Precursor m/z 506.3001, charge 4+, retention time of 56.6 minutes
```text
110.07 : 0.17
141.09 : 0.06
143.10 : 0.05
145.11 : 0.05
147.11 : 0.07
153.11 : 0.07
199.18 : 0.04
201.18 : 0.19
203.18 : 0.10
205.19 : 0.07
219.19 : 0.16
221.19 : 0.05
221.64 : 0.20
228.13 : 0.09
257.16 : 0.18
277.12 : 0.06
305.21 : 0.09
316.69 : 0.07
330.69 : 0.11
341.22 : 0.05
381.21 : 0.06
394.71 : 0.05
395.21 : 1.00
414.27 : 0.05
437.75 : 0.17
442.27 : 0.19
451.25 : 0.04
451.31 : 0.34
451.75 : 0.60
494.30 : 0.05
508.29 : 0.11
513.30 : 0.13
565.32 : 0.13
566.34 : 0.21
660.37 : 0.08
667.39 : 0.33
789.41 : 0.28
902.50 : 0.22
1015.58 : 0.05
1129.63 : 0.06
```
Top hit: [iTRAQ8plex]-HAFEIINLLTDK[iTRAQ8plex] [secure, 99%]
PTMs: an iTRAQ 8-plex tag on the N-terminus and an iTRAQ 8-plex tag on K12 | Molecular formula: C79[13C]14H152N22[15N]2O25 | Explained intensity: 78% | Bond coverage: 10 of 11 | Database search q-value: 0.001 | Protein match: Small ribosomal subunit protein uS7 domain-containing protein (PCOR1329_LOCUS70198, A0ABN9WSM1) | Precursor neutral mass: 2021.171 Da | Residues whose order the peaks leave open: none
Peak assignments:
H immonium: 110.07
b1++: 221.64
int(IN): 228.13
b2++: 257.16
int(FE): 277.12
tag ion: 305.21
b3++: 330.69
int(IIN): 341.22
b4++: 395.21
a1+: 414.27
b1+: 442.27
y1+: 451.31
b5++: 451.75
b6++: 508.29
b2+: 513.30
b7++: 565.32
y2+: 566.34
b3+: 660.37
y3+: 667.39
b4+: 789.41
b5+: 902.50
b6+: 1015.58
b7+: 1129.63

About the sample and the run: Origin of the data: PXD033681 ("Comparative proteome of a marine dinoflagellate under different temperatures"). Derived from Prorocentrum donghaiense. The study asks how temperature changes the proteome of the marine dinoflagellate Prorocentrum donghaiense. Cultures were acclimated semi-continuously at 19, 22, 25 and 28 °C, and two biological replicates per temperature were combined in one iTRAQ 8-plex set that was fractionated before LC-MS/MS. Sample details: material: cells; medium: K medium in filtered seawater (30 psu); itraq mix: 19, 22, 25 and 28 °C, two biological replicates each. Proteolysis: trypsin. The spectra come from Q Exactive, and fragmentation was by HCD.